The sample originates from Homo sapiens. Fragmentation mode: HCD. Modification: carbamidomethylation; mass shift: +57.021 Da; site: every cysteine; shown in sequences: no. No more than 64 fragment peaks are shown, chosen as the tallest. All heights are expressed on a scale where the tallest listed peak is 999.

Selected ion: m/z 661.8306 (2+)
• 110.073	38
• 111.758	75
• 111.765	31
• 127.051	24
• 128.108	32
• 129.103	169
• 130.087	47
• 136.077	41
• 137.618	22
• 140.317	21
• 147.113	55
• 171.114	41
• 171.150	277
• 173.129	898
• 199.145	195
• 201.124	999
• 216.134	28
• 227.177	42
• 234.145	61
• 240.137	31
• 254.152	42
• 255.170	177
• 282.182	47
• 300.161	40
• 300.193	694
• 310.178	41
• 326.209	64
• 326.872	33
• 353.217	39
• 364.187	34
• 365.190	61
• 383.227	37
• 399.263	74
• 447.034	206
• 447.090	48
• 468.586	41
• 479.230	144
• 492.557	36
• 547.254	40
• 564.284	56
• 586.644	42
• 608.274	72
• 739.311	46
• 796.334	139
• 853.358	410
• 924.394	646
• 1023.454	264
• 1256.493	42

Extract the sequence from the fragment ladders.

For the precursor at m/z 661.8306 in charge state 2+, the neutral mass is 1321.647 Da.

Take water plus a proton (19.018) as the start and read the y series from the C-terminus:
y1 147.113: +128.095 = K
y2 234.145: +87.032 = S
y3 365.190: +131.045 = M
y4 479.230: +114.040 = N
y5 608.274: +129.044 = E
y6 739.311: +131.037 = M
y7 796.334: +57.023 = G
y8 853.358: +57.024 = G
y9 924.394: +71.036 = A
y10 1023.454: +99.060 = V
What remains between the final y ion and the whole peptide (MH+)? 299.20 = residues not identified by this step

For the b series, read from the N-terminus and start from a proton (1.007):
b2 201.124: +200.117 = tentatively L/I + S, or T + V, order unknown
b3 300.193: +99.069 = V
b4 399.263: +99.070 = V

That gives (200.117 Da)VVAGGMENMSK; these steps do not settle the rest.

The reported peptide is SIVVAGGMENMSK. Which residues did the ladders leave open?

The gap of 200.117 is SI, calculated 200.116.
Total: 1321.637 Da calculated, 1321.647 Da from the precursor.

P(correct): 0.99
Identified fragments: 147.113 is y1, 234.145 is y2, 365.190 is y3, 479.230 is y4, 608.274 is y5, 739.311 is y6, 796.334 is y7, 853.358 is y8, 924.394 is y9, 1023.454 is y10, 201.124 is b2, 300.193 is b3, 399.263 is b4, 129.103 is y1-18, 130.087 is y1-17, 216.134 is y2-18, 282.182 is b3-18, 173.129 is a2, 171.114 is internal VA, 171.150 is internal VV-28, 199.145 is internal VV